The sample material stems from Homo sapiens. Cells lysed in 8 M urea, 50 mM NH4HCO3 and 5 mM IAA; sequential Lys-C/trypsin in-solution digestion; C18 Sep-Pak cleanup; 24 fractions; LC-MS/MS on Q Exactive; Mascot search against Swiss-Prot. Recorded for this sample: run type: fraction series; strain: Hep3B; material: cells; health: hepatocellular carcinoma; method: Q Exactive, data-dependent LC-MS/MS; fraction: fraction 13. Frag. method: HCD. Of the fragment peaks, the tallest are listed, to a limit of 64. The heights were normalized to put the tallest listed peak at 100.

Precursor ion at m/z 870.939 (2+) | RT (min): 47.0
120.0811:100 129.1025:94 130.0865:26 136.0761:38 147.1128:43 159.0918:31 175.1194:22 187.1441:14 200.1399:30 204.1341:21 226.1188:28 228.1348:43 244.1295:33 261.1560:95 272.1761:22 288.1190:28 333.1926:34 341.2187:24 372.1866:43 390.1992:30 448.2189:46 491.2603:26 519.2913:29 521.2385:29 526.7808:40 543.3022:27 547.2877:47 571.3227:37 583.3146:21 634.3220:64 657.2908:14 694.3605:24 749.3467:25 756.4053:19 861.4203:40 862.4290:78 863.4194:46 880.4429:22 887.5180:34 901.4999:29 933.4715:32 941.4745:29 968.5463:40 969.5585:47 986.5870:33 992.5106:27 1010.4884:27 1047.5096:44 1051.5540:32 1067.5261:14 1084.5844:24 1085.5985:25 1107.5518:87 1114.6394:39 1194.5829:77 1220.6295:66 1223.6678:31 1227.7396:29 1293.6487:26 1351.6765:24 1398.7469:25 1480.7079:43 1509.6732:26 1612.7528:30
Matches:
#1 KGFDVFNALDLMENK, 99%
Modified residues: none | Elemental formula: C78H121N19O24S | Share of listed intensity explained: 56% | Cleavages seen: 13 of 14 | Residues whose order the peaks leave open: G2-F3
Fragment assignments: imm. F 120.0811 | y1-H2O 129.1025 | y1-NH3 130.0865 | y1 147.1128 | y2-NH3 244.1295 | y2 261.1560 | b3 333.1926 | y3-H2O 372.1866 | y3 390.1992 | b4 448.2189 | a5 519.2913 | y4 521.2385 | b5 547.2877 | y5 634.3220 | b6 694.3605 | y6 749.3467 | b8-H2O 861.4203 | y7 862.4290 | y8 933.4715 | b9 992.5106 | y9 1047.5096 | b10 1107.5518 | y10 1194.5829 | b11 1220.6295 | y11 1293.6487 | b12 1351.6765 | b13 1480.7079 | y14 1612.7528